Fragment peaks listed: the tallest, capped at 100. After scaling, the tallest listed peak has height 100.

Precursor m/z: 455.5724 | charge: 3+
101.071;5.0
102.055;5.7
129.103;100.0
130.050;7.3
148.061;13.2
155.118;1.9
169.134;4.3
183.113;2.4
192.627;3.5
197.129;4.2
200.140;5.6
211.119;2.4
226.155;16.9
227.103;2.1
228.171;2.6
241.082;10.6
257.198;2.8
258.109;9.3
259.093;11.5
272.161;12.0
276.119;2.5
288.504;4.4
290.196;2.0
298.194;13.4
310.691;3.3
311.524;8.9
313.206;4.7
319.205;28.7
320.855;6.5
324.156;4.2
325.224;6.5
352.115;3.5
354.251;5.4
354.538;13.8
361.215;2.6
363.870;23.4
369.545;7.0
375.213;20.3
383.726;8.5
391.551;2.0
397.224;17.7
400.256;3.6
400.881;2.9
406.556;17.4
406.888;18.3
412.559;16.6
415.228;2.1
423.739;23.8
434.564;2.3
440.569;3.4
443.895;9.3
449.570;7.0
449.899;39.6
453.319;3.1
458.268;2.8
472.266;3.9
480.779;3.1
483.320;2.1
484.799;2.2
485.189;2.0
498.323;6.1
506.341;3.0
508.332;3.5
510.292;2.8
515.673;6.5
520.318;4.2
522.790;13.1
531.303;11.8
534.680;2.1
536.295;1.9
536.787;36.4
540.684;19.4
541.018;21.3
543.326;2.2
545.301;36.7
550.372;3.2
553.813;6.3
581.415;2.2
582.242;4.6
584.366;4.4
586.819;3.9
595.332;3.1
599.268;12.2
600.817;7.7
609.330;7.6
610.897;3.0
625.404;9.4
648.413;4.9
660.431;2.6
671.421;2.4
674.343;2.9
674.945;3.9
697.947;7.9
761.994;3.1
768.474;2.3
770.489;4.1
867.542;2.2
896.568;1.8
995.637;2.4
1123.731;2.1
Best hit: ARRPREPPEQE (confidence 99%)
Theoretical neutral mass: 1363.6957 Da
Mass error: -0.2 ppm
Intensity explained: 36%
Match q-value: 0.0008
Source protein: Retinitis pigmentosa 9 protein (RP9, Q8TA86)
Organism: Homo sapiens
Order not fixed by the main ion series: A1-R3, P4-R5
What each peak is: 101.071 = immonium Q, 102.055 = immonium E, 130.050 = y1-H2O, 148.061 = y1, 192.627 = b3^2, 211.119 = b2-NH3, 258.109 = y2-H2O, 259.093 = y2-NH3, 276.119 = y2, 310.691 = b5-NH3^2, 319.205 = b5^2, 324.156 = internal EPP, 375.213 = b6-NH3^2, 383.726 = b6^2, 423.739 = b7-NH3^2, 449.570 = parent-H2O^3, 449.899 = parent-NH3^3, 472.266 = b8-NH3^2, 480.779 = b8^2, 485.189 = y4-NH3, 536.295 = b9-H2O^2, 536.787 = b9-NH3^2, 545.301 = b9^2, 582.242 = y5-NH3, 599.268 = y5, 600.817 = b10-NH3^2, 609.330 = b10^2

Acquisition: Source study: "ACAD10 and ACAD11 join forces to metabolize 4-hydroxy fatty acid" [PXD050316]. Material from Homo sapiens was analysed. The sample was digested using Glu-C. Mass spectrometer: Orbitrap Fusion Lumos. Fragmentation method: HCD.